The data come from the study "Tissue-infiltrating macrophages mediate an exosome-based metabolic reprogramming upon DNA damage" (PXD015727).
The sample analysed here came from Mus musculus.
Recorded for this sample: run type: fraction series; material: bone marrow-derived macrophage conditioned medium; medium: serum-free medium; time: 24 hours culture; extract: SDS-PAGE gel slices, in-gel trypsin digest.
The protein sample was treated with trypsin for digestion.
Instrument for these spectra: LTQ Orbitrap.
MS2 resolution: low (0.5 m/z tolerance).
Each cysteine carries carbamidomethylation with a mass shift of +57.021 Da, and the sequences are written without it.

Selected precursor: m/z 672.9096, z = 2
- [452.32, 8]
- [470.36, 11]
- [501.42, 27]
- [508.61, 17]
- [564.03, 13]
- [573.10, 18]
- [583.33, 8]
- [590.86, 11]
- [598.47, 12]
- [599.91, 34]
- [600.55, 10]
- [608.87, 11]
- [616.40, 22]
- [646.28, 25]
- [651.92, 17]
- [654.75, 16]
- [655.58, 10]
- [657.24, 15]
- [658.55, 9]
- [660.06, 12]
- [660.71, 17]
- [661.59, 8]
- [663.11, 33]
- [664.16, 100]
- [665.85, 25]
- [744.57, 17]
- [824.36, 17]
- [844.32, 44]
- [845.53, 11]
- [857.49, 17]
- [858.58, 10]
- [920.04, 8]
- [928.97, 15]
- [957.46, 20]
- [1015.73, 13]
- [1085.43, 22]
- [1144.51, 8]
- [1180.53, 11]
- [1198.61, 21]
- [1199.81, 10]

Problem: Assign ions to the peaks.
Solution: 501.42 [y4]; 508.61 [y9 2+]; 573.10 [y10 2+]; 583.33 [b6-H2O]; 599.91 [b11 2+]; 616.40 [y5]; 664.16 [p-H2O 2+]; 744.57 [y6]; 844.32 [b8]; 857.49 [y7]; 858.58 [y7 isotope]; 957.46 [b9]; 1015.73 [y9]; 1085.43 [b10]; 1144.51 [y10]; 1180.53 [b11-H2O]; 1198.61 [b11]

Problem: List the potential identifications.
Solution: {"SLESALKDLKIK": "99%"}